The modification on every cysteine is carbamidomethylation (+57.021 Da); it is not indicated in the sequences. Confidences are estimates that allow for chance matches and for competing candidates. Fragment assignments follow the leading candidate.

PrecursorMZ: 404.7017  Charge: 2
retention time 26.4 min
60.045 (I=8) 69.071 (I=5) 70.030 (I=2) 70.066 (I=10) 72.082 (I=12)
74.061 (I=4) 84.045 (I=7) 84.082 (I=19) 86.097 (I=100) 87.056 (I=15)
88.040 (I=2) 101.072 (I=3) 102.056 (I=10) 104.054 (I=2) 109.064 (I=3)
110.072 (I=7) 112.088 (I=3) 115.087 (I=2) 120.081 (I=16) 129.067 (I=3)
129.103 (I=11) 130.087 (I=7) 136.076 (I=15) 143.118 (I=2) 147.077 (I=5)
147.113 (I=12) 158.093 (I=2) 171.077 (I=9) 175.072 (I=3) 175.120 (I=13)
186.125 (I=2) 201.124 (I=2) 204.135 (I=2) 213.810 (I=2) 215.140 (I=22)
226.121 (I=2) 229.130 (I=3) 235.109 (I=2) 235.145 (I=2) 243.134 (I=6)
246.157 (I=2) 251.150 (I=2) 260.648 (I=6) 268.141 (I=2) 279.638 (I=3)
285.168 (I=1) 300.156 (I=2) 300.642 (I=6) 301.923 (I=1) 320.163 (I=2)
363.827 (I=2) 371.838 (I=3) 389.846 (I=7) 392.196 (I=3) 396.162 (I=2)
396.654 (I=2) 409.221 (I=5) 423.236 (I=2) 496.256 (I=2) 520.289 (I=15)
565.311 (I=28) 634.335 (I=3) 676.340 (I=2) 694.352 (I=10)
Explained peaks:
* 175.120 = y1 +R
* 423.236 = y3 +FT
* 520.289 = y4 +P
* 260.648 = y4(2+)
* 634.335 = y5 +N
* 175.072 = b2 +SS
* 158.093 = y1-NH3
* 60.045 = a1
* 147.077 = a2
* 70.066 = P immonium
* 74.061 = T immonium
* 87.056 = N immonium
* 112.088 = R-NH3 immonium
* 120.081 = F immonium
Peptide candidates:
* SSNPFTR (prob. 0.95)
Theoretical neutral mass: 807.3875 Da; Mass error: +1.6 ppm; Matched intensity: 22%; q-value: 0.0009; Organism: Homo sapiens; Observed mass: 807.389 Da; Residues the ladder does not order: F5-T6
Probably mixed in: IEGVYAR/2 at m/z 404.22, with b2 243.134, y2 246.157, b3 300.156, y3 409.221, y5 565.311, y6 694.352

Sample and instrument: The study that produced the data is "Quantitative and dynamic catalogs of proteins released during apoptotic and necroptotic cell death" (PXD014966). Sample: Homo sapiens. The sample: time: 7 h; method: label-free. The protein sample was treated with trypsin for digestion. Fragmented by HCD.